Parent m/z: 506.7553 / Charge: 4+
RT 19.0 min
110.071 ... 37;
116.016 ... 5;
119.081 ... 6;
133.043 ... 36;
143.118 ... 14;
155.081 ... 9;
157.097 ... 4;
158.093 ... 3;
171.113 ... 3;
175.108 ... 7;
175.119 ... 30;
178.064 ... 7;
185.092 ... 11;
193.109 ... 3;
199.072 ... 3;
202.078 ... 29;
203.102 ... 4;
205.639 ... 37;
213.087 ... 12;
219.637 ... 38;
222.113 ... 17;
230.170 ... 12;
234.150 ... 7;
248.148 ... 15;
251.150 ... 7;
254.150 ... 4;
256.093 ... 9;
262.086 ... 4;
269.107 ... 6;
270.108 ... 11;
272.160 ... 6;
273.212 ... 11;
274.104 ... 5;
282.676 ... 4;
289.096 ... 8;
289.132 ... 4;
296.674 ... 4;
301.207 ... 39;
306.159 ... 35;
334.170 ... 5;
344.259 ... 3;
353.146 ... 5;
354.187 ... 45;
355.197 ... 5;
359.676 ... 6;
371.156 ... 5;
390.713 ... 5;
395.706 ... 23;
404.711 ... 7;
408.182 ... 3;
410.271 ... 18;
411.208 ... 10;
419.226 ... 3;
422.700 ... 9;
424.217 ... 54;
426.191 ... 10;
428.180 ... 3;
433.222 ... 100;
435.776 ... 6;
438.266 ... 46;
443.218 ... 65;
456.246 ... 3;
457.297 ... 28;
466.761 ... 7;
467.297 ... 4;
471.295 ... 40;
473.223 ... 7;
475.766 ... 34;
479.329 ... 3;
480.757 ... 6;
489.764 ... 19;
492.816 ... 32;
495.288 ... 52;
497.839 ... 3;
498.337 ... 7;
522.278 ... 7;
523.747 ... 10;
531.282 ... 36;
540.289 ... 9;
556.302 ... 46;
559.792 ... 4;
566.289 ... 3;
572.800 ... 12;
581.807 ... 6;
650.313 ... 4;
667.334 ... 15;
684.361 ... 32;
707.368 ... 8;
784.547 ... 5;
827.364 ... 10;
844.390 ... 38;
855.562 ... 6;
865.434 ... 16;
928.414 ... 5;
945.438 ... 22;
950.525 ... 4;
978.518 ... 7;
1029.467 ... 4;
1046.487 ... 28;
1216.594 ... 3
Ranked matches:
#1 (+229.16)-AHGPDTGITTC(+57.02)QLHMR	firm, 99%
Formula: C81[13C]4H139N26[15N]O26S2 | Calculated monoisotopic mass: 2022.9931 Da | Intensity explained: 77% | Observed mass: 2022.992 Da
Peak annotations: 433.222 b7^2+, 443.218 y3, 424.217 b7-H2O^2+, 495.288 b3, 556.302 y4, 438.266 b2, 354.187 b5^2+, 301.207 b1, 844.390 y6, 219.637 b2^2+, 110.071 H immonium, 133.043 C(cam) immonium, 531.282 b9-H2O^2+, 306.159 y2, 684.361 y5, 175.119 y1, 1046.487 y8, 395.706 b6-H2O^2+, 945.438 y7, 489.764 b8^2+, 410.271 a2, 222.113 y3^2+, 865.434 b7, 248.148 b3^2+, 667.334 y5-NH3, 143.118 internal GI-CO, 213.087 internal PD, 230.170 intact tag, 273.212 a1, 270.108 internal GPD, 185.092 internal PD-CO, 523.747 y8^2+, 426.191 y3-NH3, 827.364 y6-NH3, 422.700 y6^2+, 540.289 b9^2+, 155.081 internal GP, 256.093 internal DTG-H2O, 289.096 internal C(+57.02)Q, 707.368 b5, 404.711 b6^2+, 473.223 y7^2+, 251.150 internal LH, 978.518 b8, 175.108 internal TT-CO, 581.807 b10-H2O^2+, 269.107 internal HM, 480.757 b8-H2O^2+, 272.160 internal TGI, 371.156 internal GPDT, 334.170 y5-NH3^2+, 928.414 y7-NH3, 274.104 internal DTG, 262.086 internal TC(+57.02), 950.525 a8, 467.297 a3, 1029.467 y8-NH3, 650.313 y11-H2O^2+, 203.102 internal TT, 289.132 y2-NH3, 296.674 b4^2+, 254.150 internal TGI-H2O, 1216.594 y10, 158.093 y1-NH3, 171.113 internal GI

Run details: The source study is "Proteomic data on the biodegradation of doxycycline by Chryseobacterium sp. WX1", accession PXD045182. The analysed material came from Chryseobacterium sp. P567. Cleaved with trypsin. Note that the data were acquired on Orbitrap Exploris 480 with HCD fragmentation.